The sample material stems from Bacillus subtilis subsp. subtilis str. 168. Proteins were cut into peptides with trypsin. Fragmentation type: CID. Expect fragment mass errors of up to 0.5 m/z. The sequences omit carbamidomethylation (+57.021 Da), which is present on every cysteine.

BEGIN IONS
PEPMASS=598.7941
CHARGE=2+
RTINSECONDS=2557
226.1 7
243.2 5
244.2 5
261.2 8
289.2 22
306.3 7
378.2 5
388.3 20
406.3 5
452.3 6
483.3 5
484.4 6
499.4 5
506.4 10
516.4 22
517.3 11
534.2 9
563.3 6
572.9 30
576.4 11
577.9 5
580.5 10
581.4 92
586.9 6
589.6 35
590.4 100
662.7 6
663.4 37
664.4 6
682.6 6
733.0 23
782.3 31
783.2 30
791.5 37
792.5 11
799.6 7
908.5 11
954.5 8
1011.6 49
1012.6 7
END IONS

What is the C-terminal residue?
The residue is arginine (R).

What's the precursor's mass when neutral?
The m/z less the proton mass (1.00728), all multiplied by 2, is 1195.574 Da.

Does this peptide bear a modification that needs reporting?
Nope.

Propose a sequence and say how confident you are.
GQGYQFQVNR
ID confidence: 99%

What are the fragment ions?
226.1 is b3-NH3+, 243.2 is b3+, 289.2 is y2+, 378.2 is a4+, 388.3 is y3+, 406.3 is b4+, 499.4 is y4-NH3+, 506.4 is y8++, 516.4 is y4+, 534.2 is b5+, 589.6 is precursor-H2O++, 663.4 is y5+, 791.5 is y6+, 792.5 is y6+ 13C, 908.5 is b8+, 954.5 is y7+, 1011.6 is y8+, 1012.6 is y8+ 13C

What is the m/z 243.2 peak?
m/z 243.2 corresponds to b3+, i.e. the first 3 residues (GQG), charge 1+.

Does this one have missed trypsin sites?
None were missed.